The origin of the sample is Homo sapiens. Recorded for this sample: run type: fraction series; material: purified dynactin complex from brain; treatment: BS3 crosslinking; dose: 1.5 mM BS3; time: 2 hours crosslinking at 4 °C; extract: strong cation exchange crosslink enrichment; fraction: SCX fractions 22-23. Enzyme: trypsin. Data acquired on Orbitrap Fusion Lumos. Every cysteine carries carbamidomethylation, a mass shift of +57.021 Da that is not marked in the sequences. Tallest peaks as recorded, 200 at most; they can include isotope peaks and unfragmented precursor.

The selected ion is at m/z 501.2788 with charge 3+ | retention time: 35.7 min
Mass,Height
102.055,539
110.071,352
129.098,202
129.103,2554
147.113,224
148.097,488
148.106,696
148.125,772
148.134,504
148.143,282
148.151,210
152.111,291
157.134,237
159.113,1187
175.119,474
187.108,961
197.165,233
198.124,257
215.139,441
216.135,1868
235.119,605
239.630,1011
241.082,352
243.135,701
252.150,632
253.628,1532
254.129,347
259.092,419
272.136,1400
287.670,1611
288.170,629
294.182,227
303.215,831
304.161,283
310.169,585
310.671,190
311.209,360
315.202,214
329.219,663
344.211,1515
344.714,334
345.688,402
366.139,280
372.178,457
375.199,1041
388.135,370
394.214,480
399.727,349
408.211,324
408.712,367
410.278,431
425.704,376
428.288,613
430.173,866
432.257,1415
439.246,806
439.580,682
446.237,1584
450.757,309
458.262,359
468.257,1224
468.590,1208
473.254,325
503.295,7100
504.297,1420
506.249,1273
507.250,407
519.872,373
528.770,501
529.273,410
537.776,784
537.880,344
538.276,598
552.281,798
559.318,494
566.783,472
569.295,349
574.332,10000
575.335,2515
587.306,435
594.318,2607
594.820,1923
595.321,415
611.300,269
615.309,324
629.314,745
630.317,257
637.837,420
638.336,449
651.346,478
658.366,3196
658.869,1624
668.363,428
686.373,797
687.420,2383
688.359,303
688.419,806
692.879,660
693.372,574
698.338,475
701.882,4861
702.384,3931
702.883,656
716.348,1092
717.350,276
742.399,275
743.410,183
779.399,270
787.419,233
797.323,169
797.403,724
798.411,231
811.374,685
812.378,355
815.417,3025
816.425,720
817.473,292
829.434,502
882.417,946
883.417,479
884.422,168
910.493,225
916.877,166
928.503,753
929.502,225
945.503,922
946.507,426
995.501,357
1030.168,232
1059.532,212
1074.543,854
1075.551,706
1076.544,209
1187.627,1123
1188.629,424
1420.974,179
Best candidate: VSKLEEELAAERK
Assignment confidence: 99%
Molecular formula: C64H112N18O23
Error: -0.1 ppm
Share of listed intensity explained: 72%
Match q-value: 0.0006
Taxon: Homo sapiens
Residues whose order the peaks leave open: none
Interpreted peaks: 102.055 = E immonium, 129.103 = y1-18, 147.113 = y1, 152.111 = y2^2, 159.113 = a2, 187.108 = b2, 198.124 = internal SK-18, 215.139 = internal LE-28, 216.135 = internal SK, 241.082 = internal EE-18, 243.135 = internal LE, 252.150 = y4^2, 259.092 = internal EE, 287.670 = y5^2, 288.170 = y5^2 iso1, 303.215 = y2, 311.209 = internal SKL-18, 315.202 = b3, 329.219 = internal SKL, 344.211 = y6^2, 344.714 = y6^2 iso1, 372.178 = internal LEE, 388.135 = internal EEE, 399.727 = y7-18^2, 408.211 = b7^2, 410.278 = b4-18, 428.288 = b4, 432.257 = y3, 439.246 = y11^3, 439.580 = y11^3 iso1, 458.262 = internal SKLE, 468.257 = y12^3, 468.590 = y12^3 iso1, 473.254 = y8^2, 503.295 = y4, 504.297 = y4 iso1, 528.770 = y9-18^2, 529.273 = y9-18^2 iso1, 537.776 = y9^2, 538.276 = y9^2 iso1, 574.332 = y5, 575.335 = y5 iso1, 594.318 = y10^2, 594.820 = y10^2 iso1, 595.321 = y10^2 iso2, 658.366 = y11^2, 658.869 = y11^2 iso1, 668.363 = b6-18, 686.373 = b6, 687.420 = y6, 688.419 = y6 iso1, 692.879 = y12-18^2, 701.882 = y12^2, 702.384 = y12^2 iso1, 702.883 = y12^2 iso2, 787.419 = a7, 797.403 = b7-18, 798.411 = b7-18 iso1, 815.417 = b7, 816.425 = b7 iso1, 910.493 = b8-18, 928.503 = b8, 929.502 = b8 iso1, 945.503 = y8, 946.507 = y8 iso1, 1074.543 = y9, 1075.551 = y9 iso1, 1187.627 = y10, 1188.629 = y10 iso1